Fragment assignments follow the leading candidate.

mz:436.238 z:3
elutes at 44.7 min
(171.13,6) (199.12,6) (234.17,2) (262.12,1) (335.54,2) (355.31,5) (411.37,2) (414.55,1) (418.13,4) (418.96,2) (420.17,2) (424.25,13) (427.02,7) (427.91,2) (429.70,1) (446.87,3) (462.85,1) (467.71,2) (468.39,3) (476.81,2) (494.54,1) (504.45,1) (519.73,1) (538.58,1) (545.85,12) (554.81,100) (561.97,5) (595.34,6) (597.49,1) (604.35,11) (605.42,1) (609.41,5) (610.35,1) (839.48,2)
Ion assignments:
171.13 a2
199.12 b2
355.31 y3
420.17 b8^2+
446.87 y8^2+
468.39 y4
545.85 y10-H2O^2+
554.81 y10^2+
561.97 b11^2+
595.34 y11-H2O^2+
604.35 y11^2+
609.41 b6
610.35 b6 isotope
839.48 b8
Putative peptide: VVTDHGTEIGIR(+10.01)
Probability: 0.99
Chemical formula: C49[13C]6H93N13[15N]4O19 | Calculated monoisotopic mass: 1305.6916 Da | Share of listed intensity explained: 77% | Organism: Staphylococcus aureus | Neutral mass: 1305.692 Da

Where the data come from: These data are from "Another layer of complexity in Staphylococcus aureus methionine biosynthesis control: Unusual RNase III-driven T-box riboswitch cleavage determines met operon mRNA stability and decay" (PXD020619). Sample organism: Staphylococcus aureus subsp. aureus str. Newman. Proteolysis: trypsin. Tandem mass spectra were obtained by CID. Fragments were measured at unit resolution, so match them within 0.5 m/z.